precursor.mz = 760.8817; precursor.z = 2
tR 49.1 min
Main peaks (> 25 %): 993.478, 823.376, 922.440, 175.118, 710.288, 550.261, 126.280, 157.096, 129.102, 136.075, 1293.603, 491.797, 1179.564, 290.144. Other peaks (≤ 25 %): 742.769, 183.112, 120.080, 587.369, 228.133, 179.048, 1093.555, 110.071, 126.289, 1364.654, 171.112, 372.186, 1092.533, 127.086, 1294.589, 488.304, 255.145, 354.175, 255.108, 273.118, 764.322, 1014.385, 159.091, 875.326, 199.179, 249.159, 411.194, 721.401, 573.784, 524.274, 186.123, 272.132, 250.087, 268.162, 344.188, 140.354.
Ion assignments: a2 (129.102), Imm-Y (136.075), b2 (157.096), internal-VA (171.112), y1 (175.118), b3 (228.133), y2-H2O (272.132), y2-NH3 (273.118), y2 (290.144), b6-H2O (411.194), y4 (550.261), y5 (710.288), y6 (823.376), y7 (922.440), y8 (993.478), y9 (1092.533), y10 (1179.564), y13 (1364.654)
Leading candidate: GVAGGSVAVLC[+57.0215]PYN[+0.9840]R
Estimated confidence: 98%
Next best: none
Modifications: carbamidomethylation on C11 and deamidation on N14; Molecular formula: C65H105N19O21S; Matched intensity: 55%; Protein match: Polymeric immunoglobulin receptor (PIGR, P01833); Residues: 361-375; Observed mass: 1519.749 Da

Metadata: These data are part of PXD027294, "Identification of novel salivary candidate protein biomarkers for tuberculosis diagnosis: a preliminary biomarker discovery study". Taxonomy: Homo sapiens. Sample details: material: saliva. Enzyme used for proteolysis: trypsin. Acquisition: HCD on Q Exactive.